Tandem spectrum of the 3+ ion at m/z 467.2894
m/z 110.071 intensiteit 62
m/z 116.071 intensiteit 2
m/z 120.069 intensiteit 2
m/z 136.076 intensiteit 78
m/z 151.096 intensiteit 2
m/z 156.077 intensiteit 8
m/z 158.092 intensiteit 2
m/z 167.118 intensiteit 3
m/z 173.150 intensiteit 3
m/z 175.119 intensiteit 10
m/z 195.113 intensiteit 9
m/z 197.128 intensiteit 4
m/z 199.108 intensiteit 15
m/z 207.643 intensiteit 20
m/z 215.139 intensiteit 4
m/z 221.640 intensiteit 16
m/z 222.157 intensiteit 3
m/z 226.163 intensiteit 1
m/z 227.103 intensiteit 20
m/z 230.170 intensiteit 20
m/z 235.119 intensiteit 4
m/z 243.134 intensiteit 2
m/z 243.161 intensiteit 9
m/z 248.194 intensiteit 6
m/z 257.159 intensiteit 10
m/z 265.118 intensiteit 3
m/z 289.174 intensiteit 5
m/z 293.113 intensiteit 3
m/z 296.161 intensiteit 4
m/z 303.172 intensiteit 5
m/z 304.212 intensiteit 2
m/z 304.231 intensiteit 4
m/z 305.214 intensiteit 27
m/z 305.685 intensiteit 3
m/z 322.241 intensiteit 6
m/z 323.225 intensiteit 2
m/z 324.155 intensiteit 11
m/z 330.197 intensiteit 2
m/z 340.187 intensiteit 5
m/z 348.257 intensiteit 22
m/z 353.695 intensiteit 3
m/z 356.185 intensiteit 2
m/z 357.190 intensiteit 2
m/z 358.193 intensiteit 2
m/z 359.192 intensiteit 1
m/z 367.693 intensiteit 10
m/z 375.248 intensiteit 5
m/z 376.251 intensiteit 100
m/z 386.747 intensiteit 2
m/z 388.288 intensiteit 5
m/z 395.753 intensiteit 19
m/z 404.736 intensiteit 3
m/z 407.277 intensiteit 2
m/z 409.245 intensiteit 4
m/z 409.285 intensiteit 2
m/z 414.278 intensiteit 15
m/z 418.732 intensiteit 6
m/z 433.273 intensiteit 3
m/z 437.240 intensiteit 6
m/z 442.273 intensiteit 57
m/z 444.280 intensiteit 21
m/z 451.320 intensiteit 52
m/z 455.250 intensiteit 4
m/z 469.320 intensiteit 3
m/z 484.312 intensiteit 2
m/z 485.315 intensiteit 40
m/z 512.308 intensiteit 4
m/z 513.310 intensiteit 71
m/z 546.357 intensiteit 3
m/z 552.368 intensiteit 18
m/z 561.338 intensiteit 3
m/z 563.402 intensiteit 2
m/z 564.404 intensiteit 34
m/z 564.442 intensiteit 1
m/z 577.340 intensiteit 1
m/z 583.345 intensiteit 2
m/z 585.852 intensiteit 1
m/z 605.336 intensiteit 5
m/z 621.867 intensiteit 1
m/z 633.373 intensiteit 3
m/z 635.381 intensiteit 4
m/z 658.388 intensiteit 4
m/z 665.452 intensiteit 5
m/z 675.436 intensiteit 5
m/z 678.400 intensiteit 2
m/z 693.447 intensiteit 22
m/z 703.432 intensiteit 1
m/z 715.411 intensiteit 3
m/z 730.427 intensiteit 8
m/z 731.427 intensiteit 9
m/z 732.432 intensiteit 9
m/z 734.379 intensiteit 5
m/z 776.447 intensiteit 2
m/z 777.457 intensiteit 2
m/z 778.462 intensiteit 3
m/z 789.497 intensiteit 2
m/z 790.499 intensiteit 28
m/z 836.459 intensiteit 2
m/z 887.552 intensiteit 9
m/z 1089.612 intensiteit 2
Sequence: (+304.21)-AHPPELK(+304.21)
Certainty: very strong, 99%
Alternatives: nothing close
Modified residues: a TMTpro tag on the N-terminus and a TMTpro tag on K7
Chemical formula: C52[13C]14H108N12[15N]4O16
Error: -1.2 ppm
Matched intensity: 58%
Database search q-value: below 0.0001
Annotation:
| m/z | ion |
|---|---|
| 451.320 | y1 |
| 226.163 | y1²⁺ |
| 564.404 | y2 |
| 693.447 | y3 |
| 790.499 | y4 |
| 395.753 | y4²⁺ |
| 887.552 | y5 |
| 444.280 | y5²⁺ |
| 376.251 | b1 |
| 513.310 | b2 |
| 257.159 | b2²⁺ |
| 305.685 | b3²⁺ |
| 836.459 | b5 |
| 418.732 | b5²⁺ |
| 675.436 | y3-H2O |
| 386.747 | y4-H2O²⁺ |
| 348.257 | a1 |
| 485.315 | a2 |
| 167.118 | internal PP-CO |
| 195.113 | internal PP |
| 199.108 | internal PE-CO |
| 215.139 | internal EL-CO |
| 227.103 | internal PE |
| 235.119 | internal HP |
| 243.134 | internal EL |
| 324.155 | internal PPE |
| 340.187 | internal PEL |
| 437.240 | internal PPEL |
| 110.071 | imm(H) |
| 305.214 | cleaved tag |

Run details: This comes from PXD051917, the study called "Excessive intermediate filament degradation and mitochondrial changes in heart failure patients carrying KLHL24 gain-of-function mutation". organism=Homo sapiens. The study asks how a gain-of-function mutation in the ubiquitin ligase adaptor KLHL24 causes heart failure. It compares patient-derived induced pluripotent stem cell cardiomyocytes carrying the mutation with gene-repaired isogenic controls by TMT proteomics, and patient left ventricle tissue with control tissue by label-free proteomics. Cleaved with trypsin. The peptide ions were fragmented by HCD; the mass spectrometer was Orbitrap Exploris 480.